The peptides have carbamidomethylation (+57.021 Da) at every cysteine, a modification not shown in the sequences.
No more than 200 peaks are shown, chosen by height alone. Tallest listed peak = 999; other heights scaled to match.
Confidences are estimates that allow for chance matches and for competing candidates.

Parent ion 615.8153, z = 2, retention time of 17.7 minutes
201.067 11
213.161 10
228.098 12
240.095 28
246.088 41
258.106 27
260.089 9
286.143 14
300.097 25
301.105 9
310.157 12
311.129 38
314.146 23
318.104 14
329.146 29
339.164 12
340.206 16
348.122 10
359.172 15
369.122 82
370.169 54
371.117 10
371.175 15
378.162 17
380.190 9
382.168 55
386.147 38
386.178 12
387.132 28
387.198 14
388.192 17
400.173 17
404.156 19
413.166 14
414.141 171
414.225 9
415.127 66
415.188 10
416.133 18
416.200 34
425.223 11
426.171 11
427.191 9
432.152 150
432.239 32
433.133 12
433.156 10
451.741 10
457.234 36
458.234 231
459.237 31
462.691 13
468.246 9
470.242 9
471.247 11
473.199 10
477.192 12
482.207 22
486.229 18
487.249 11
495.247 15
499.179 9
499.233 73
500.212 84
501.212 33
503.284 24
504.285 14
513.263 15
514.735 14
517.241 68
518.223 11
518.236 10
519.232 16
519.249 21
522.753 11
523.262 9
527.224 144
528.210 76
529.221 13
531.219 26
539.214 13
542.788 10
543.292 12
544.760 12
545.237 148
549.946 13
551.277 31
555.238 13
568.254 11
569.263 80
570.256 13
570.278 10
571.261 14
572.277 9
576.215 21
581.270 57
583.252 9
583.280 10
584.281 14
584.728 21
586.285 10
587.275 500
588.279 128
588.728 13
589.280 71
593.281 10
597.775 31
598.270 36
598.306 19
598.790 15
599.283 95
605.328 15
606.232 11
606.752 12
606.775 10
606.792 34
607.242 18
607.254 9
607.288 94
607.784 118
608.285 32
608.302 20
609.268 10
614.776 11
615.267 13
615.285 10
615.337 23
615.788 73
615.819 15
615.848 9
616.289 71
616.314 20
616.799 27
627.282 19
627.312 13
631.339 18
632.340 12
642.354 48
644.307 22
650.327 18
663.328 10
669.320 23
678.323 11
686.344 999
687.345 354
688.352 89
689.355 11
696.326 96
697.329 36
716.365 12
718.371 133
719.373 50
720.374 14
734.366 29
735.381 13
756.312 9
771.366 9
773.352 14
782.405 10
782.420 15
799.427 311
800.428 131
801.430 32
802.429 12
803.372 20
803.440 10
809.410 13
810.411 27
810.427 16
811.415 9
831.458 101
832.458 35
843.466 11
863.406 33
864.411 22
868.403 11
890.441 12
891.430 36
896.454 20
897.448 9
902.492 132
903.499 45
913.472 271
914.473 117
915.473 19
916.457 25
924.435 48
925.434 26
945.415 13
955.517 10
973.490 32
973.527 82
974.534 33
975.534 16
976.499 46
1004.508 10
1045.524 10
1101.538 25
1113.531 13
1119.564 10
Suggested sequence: EQAALSQAN[+0.9840]GIK [probable, 85%]; alternatively something else [outside chance, 15%]
Modified residues: deamidation on N9
Chemical formula: C51H87N15O20
Precursor error: -7.4 ppm
Backbone bonds with an ion: 7 of 11
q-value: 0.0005
Peak identities: 432.24 -> y4, 503.28 -> y5, 631.34 -> y6, 718.37 -> y7, 831.46 -> y8, 902.49 -> y9, 451.74 -> y9 2+, 973.53 -> y10, 258.11 -> b2, 329.15 -> b3, 513.26 -> b5, 955.52 -> y10-H2O, 542.79 -> y11-NH3 2+, 240.10 -> b2-H2O, 311.13 -> b3-H2O, 382.17 -> b4-H2O, 495.25 -> b5-H2O, 583.28 -> b6-NH3, 615.82 -> precursor 2+, 504.29 -> y5 13C, 543.29 -> y11-NH3 2+ 13C, 632.34 -> y6 13C, 719.37 -> y7 13C, 720.37 -> y7 13C2, 832.46 -> y8 13C, 903.50 -> y9 13C, 974.53 -> y10 13C, 975.53 -> y10 13C2

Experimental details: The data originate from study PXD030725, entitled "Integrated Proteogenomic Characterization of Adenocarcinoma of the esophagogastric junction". The sample derives from Homo sapiens. Enzyme: trypsin. Instrument: autoflex.